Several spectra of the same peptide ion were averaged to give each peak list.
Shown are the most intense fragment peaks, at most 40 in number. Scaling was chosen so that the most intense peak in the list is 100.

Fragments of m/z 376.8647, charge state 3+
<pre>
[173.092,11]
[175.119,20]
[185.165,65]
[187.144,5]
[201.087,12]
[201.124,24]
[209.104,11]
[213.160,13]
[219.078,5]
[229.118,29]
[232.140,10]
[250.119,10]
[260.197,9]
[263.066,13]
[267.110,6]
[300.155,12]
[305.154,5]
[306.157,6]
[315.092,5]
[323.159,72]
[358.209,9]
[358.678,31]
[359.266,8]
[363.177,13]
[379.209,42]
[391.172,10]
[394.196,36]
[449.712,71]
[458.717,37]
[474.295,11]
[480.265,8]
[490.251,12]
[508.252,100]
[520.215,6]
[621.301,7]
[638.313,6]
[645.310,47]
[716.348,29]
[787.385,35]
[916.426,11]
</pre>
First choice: IVEAAHEFGR
Estimated confidence: 0.99
Modified residues: none
Chemical formula: C50H77N15O15
Calculated monoisotopic mass: 1127.5724 Da
Intensity explained: 83%
Cleavages seen: 8 of 9
Protein: NAD(P) transhydrogenase subunit alpha (pntA, P07001)
Residues: 142-151
Organism: Escherichia coli
Fragment matches: 173.092 (internal EA-CO); 175.119 (y_1); 185.165 (a_2); 201.087 (internal EA); 201.124 (internal VE-CO); 209.104 (internal AH); 213.160 (b_2); 229.118 (internal VE); 232.140 (y_2); 267.110 (internal HE); 300.155 (internal VEA); 323.159 (y_5++); 358.678 (y_6++); 379.209 (y_3); 394.196 (y_7++); 449.712 (y_8-H2O++); 458.717 (y_8++); 508.252 (y_4); 645.310 (y_5); 716.348 (y_6); 787.385 (y_7); 916.426 (y_8)

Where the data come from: The biological material was derived from Escherichia coli. Fragmentation technique: HCD.